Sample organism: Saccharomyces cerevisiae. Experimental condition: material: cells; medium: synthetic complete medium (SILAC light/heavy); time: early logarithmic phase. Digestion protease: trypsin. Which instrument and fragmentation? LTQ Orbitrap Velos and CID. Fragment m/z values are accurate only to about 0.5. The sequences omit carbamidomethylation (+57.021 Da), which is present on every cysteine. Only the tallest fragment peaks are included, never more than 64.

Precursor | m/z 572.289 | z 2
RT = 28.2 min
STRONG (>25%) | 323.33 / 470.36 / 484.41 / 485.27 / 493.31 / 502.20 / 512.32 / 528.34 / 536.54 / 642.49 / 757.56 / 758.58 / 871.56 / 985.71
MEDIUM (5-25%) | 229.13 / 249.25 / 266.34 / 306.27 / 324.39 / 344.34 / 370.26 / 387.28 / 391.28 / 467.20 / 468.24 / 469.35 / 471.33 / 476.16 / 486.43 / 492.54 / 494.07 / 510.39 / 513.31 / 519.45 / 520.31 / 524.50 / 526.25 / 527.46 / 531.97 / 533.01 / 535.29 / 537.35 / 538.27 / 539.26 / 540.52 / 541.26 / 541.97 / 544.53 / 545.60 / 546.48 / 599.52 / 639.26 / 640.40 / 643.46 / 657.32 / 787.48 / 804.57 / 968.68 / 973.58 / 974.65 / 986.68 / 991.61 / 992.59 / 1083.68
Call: ASNNDATFGIK[Label:13C(6)] [99%]
Modified residues: a heavy SILAC label on K11 | Formula: C42[13C]6H76N14O18 | Calculated monoisotopic mass: 1142.5663 Da | Intensity explained: 49% | Bonds covered: 8 of 10 | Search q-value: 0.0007 | From protein: Glucose-signaling factor 2 (GSF2, Q04697) | Measured neutral mass: 1142.563 Da | Order not shown by the fragments: A1-S2, A6-T7
Peak annotations: y2-NH3 249.25, y2 266.34, y3-NH3 306.27, y3 323.33, b4-NH3 370.26, b4 387.28, y4 470.36, y4 isotope 471.33, y9++ 493.31, b5 502.20, y6 642.49, y6 isotope 643.46, b7-NH3 657.32, y7 757.56, y7 isotope 758.58, y8 871.56, y9-NH3 968.68, b10-H2O 973.58, y9 985.71, y9 isotope 986.68, b10 991.61